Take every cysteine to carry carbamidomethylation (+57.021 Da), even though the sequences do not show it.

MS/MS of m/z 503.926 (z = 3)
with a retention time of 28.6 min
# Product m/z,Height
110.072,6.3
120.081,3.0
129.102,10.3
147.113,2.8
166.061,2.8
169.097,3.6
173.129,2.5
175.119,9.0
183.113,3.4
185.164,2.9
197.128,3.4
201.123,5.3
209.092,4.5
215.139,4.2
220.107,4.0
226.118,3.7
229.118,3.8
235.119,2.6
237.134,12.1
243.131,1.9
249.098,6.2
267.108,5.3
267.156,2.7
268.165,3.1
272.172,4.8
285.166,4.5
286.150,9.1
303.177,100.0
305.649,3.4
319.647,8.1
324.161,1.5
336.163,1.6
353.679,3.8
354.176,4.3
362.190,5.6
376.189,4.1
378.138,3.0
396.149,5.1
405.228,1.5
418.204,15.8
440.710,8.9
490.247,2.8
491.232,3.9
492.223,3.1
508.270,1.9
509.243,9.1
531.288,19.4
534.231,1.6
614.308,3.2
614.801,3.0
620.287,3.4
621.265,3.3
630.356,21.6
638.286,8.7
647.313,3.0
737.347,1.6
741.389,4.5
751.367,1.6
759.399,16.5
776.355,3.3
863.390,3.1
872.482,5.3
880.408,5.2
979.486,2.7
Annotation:
| m/z | ion |
|---|---|
| 110.072 | imm(H) |
| 175.119 | y_1 |
| 201.123 | EV-CO internal |
| 215.139 | EI-CO internal |
| 226.118 | b_2-NH3 |
| 229.118 | EV internal |
| 243.131 | EI internal |
| 249.098 | EH-H2O internal |
| 267.108 | EH internal |
| 285.166 | y_2-H2O |
| 286.150 | y_2-NH3 |
| 303.177 | y_2 |
| 319.647 | b_5²⁺ |
| 354.176 | b_3-H2O |
| 376.189 | b_6²⁺ |
| 378.138 | EHE-H2O internal |
| 396.149 | EHE internal |
| 418.204 | y_3 |
| 440.710 | b_7²⁺ |
| 490.247 | b_8²⁺ |
| 491.232 | b_4-H2O |
| 492.223 | b_4-NH3 |
| 509.243 | b_4 |
| 531.288 | y_4 |
| 621.265 | b_5-NH3 |
| 630.356 | y_5 |
| 638.286 | b_5 |
| 741.389 | y_6-H2O |
| 751.367 | b_6 |
| 759.399 | y_6 |
| 863.390 | b_7-NH3 |
| 872.482 | y_7 |
| 880.408 | b_7 |
| 979.486 | b_8 |
Call: NKEHEIEVIDQR
Match confidence: 0.99
Mods: none
Elemental formula: C63H104N20O23
Explained intensity: 75%
Bond coverage: 8 of 11
Protein: YEATS domain-containing protein 2 (YEATS2, Q9ULM3)
Position in protein: 56-67
Species: Homo sapiens
Neutral mass: 1508.756 Da

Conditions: Sample source (organism): Homo sapiens. Protein cleavage by trypsin. Ions fragmented via HCD.